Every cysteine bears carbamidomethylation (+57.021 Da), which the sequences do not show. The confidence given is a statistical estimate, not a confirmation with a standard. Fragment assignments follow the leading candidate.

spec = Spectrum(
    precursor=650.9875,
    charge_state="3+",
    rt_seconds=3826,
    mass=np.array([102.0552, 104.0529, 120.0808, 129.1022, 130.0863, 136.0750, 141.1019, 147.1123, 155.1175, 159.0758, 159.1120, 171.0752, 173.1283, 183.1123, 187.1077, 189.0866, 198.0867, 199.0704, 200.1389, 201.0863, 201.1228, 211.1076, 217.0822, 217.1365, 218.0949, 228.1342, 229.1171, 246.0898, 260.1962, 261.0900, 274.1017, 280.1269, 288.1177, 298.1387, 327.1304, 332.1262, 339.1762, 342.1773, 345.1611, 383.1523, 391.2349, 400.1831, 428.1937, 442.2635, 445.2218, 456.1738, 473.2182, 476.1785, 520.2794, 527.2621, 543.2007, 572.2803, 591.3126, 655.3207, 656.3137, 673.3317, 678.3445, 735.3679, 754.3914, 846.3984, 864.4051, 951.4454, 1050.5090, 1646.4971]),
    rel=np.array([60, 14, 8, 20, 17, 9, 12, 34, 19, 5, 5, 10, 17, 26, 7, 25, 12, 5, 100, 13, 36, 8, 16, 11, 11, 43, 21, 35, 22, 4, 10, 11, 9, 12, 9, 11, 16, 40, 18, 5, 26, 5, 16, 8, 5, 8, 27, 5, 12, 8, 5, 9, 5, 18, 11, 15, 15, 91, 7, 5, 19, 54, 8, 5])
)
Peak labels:
147.1123	y1
260.1962	y2
391.2349	y3
520.2794	y4
591.3126	y5
678.3445	y6
735.3679	y7
864.4051	y8
951.4454	y9
1050.5090	y10
228.1342	b2
342.1773	b3
473.2182	b4
572.2803	b5
673.3317	b6
129.1022	y1-H2O
130.0863	y1-NH3
846.3984	y8-H2O
211.1076	b2-NH3
655.3207	b6-H2O
656.3137	b6-NH3
754.3914	b7-H2O
200.1389	a2
445.2218	a4
159.0758	int(SA)
159.1120	int(VS-CO)
173.1283	int(VT-CO)
183.1123	int(VT-H2O)
187.1077	int(VS)
189.0866	int(SE-CO)
199.0704	int(SE-H2O)
201.0863	int(AE)
201.1228	int(VT)
217.0822	int(SE)
218.0949	int(NM-CO)
229.1171	int(VE)
246.0898	int(NM)
261.0900	int(EM)
274.1017	int(SEG)
288.1177	int(SAE)
332.1262	int(AEM)
345.1611	int(NMV)
102.0552	Imm-E
104.0529	Imm-M
Hits:
#1 NINMVTVEVSEGSAEMLK 0.99
Mods: none | Formula: C81H139N21O30S2 | Calculated monoisotopic mass: 1949.9438 Da | Error: -1.6 ppm | Cleavages seen: 15 of 17 | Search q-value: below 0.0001 | From protein: Methyl-accepting chemotaxis protein (HMPREF9195_00325, A0AA87NN47) | Residues the ladder does not order: N1-I2, V7-E8

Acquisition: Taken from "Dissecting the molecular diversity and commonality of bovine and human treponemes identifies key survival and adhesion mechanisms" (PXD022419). Experimental condition: material: cell pellet. Cleavage enzyme: trypsin. Instrument of acquisition: Q Exactive.